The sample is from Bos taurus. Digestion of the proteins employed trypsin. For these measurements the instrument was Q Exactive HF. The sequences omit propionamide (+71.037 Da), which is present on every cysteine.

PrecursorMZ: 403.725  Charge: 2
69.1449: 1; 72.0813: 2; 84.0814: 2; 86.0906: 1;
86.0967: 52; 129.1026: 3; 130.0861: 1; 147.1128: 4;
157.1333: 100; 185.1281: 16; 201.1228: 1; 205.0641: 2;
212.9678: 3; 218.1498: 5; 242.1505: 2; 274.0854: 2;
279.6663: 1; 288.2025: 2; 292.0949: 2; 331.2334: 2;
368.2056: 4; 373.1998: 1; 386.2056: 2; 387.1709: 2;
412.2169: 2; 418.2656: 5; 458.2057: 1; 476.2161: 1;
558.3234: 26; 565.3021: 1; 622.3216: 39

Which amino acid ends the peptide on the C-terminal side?
Lysine, symbol K.

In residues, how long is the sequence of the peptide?
8 residues long.

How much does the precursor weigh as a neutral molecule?
Computed: 805.435 Da. Method: (m/z − 1.00728) × 2.

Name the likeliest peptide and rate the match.
AIGM[Oxidation]SLAK 0.99

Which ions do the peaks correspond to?
- 147.11: y1
- 218.15: y2
- 331.23: y3
- 418.27: y4
- 565.30: y5
- 622.32: y6
- 368.21: y7 2+
- 185.13: b2
- 242.15: b3
- 476.22: b5
- 129.10: y1-H2O
- 130.09: y1-NH3
- 201.12: y2-NH3
- 558.32: y6-CH4SO
- 412.22: b5-CH4SO
- 458.21: b5-H2O
- 157.13: a2
- 205.06: int GM[Oxidation]
- 274.09: int GM[Oxidation]S-H2O
- 292.09: int GM[Oxidation]S
- 84.08: immonium K-NH3
- 86.10: immonium L/I